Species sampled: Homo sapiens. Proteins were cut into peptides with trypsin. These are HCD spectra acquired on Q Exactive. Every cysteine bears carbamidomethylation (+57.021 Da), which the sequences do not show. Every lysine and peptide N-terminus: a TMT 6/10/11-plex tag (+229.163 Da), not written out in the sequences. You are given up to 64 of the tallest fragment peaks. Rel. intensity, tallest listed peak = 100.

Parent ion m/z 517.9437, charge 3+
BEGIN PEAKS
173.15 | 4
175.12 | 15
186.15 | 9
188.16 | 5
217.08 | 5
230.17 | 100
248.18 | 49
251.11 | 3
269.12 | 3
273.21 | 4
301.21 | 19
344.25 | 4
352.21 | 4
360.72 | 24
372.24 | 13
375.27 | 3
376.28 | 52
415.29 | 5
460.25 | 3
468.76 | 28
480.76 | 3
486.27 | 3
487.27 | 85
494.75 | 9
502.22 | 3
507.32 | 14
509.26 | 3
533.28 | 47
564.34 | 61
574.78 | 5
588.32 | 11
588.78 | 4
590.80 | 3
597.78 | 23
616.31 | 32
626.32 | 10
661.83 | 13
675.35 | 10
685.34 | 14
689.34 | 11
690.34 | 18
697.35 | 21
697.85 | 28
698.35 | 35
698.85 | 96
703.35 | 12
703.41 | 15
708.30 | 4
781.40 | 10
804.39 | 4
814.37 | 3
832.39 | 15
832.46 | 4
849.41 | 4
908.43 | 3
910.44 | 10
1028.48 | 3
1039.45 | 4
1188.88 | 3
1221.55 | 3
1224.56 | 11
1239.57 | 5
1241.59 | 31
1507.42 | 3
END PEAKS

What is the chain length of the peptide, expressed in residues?
Residues: 10.

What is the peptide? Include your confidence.
1. AADESERGMK | almost certain, 99%

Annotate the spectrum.
* 230.17 = tag ion
* 487.27 = b3
* 564.34 = y3
* 376.28 = y1
* 533.28 = y7++
* 616.31 = b4
* 468.76 = y6++
* 360.72 = y4++
* 301.21 = b1
* 832.39 = b6
* 703.41 = y4-NH3
* 507.32 = y2
* 685.34 = b5-H2O
* 372.24 = b2
* 703.35 = b5
* 588.32 = a4
* 626.32 = y9++
* 675.35 = a5
* 494.75 = b7++
* 217.08 = internal ES
* 352.21 = y4-NH3++
* 273.21 = a1
* 804.39 = a6
* 588.78 = b9++
* 344.25 = a2
* 832.46 = y5-NH3
* 590.80 = y8++
* 1028.48 = b8-NH3
* 502.22 = internal ESER
* 814.37 = b6-H2O

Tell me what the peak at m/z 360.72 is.
Assignment for m/z 360.72: y4++, i.e. the last 4 residues (RGMK), charge 2+.

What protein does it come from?
Tropomyosin beta chain (TPM2, P07951), residues 119 to 128; number of other genes with the same peptide: 3.